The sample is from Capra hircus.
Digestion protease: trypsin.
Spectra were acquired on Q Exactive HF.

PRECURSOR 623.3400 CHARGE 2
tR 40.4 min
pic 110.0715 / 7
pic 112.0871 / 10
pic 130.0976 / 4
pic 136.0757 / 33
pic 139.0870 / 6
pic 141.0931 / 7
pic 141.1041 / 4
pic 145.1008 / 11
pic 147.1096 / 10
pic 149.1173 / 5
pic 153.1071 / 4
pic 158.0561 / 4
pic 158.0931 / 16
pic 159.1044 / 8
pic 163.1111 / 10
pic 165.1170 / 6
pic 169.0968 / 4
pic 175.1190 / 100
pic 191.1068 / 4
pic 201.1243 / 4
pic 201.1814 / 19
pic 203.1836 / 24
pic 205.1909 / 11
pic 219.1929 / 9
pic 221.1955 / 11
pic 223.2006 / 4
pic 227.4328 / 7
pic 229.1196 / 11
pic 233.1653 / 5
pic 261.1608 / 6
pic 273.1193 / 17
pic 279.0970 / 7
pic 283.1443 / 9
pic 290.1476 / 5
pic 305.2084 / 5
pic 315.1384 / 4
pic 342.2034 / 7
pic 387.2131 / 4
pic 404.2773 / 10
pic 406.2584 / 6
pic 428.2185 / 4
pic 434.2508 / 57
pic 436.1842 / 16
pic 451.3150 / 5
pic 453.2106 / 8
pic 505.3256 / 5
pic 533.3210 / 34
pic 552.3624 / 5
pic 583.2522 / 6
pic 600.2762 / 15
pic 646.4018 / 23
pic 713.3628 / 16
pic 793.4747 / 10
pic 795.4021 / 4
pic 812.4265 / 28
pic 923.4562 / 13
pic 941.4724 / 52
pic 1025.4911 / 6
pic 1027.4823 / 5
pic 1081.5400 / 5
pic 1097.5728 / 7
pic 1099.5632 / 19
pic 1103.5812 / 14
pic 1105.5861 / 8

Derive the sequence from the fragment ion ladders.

For precursor m/z 623.3400 and charge 2+: neutral mass 1244.665 Da.

y ladder as read from the C-terminus, with water plus a proton (19.018) as the base:
y1 175.1190: +156.1012 = R
y2 290.1476: +115.0286 = D
y3 453.2106: +163.0630 = Y
y4 600.2762: +147.0656 = F
y5 713.3628: +113.0866 = L/I
y6 812.4265: +99.0637 = V
What remains between the final y ion and the whole peptide (MH+)? 433.25 = E with the terminal +304.21

The b series goes from the N-terminus, and its starting value is a proton (1.007):
b1 434.2508: +433.2435 = E with the terminal +304.21
b2 533.3210: +99.0702 = V
b3 646.4018: +113.0808 = L/I
b4 793.4747: +147.0729 = F
Beyond the last b ion, up to the whole peptide (MH+, less water): 434.19 = an unassigned stretch

The matched peptide reads [iTRAQ8plex]-EVLFYDR and has a calculated mass of 1244.671 Da. These steps cannot tell L from I.

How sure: 99%
Matched peaks:
mz,ion
112.09,Imm-R-NH3
136.08,Imm-Y
158.09,y1-NH3
175.12,y1
233.17,LF-CO internal
261.16,LF internal
273.12,y2-NH3
279.10,YD internal
290.15,y2
406.26,a1
434.25,b1
436.18,y3-NH3
453.21,y3
505.33,a2
533.32,b2
583.25,y4-NH3
600.28,y4
646.40,b3
713.36,y5
793.47,b4
795.40,y6-NH3
812.43,y6